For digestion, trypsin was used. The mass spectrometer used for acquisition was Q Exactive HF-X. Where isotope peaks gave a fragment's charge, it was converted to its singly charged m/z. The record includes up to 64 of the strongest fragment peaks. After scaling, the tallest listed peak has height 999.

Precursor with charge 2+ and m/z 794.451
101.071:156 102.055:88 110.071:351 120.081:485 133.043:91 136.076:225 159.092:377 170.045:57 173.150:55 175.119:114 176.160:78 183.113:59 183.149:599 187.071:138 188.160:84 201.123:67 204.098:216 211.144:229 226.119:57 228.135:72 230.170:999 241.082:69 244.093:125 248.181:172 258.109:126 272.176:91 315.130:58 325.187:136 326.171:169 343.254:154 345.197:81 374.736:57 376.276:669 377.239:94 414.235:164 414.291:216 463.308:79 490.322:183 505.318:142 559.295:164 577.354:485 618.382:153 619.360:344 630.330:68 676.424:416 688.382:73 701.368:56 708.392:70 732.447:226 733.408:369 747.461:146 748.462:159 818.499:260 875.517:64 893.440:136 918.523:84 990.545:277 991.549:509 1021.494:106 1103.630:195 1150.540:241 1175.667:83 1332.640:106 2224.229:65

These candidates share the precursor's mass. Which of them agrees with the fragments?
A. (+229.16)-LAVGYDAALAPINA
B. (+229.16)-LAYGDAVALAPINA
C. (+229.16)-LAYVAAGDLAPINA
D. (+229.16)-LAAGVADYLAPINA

C, that is, (+229.16)-LAYVAAGDLAPINA. Matches (b and y ions) = 6 for A, 7 for B, 11 for C and 6 for D.

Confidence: 99%
Explained peaks: 136.076 is imm. Y | 187.071 is y2-NH3+ | 204.098 is y2+ | 230.170 is intact tag | 244.093 is int AGD | 315.130 is int AAGD | 325.187 is int PIN | 343.254 is b1+ | 414.235 is y4+ | 414.291 is b2+ | 577.354 is b3+ | 676.424 is b4+ | 747.461 is b5+ | 818.499 is b6+ | 875.517 is b7+ | 990.545 is b8+ | 1103.630 is b9+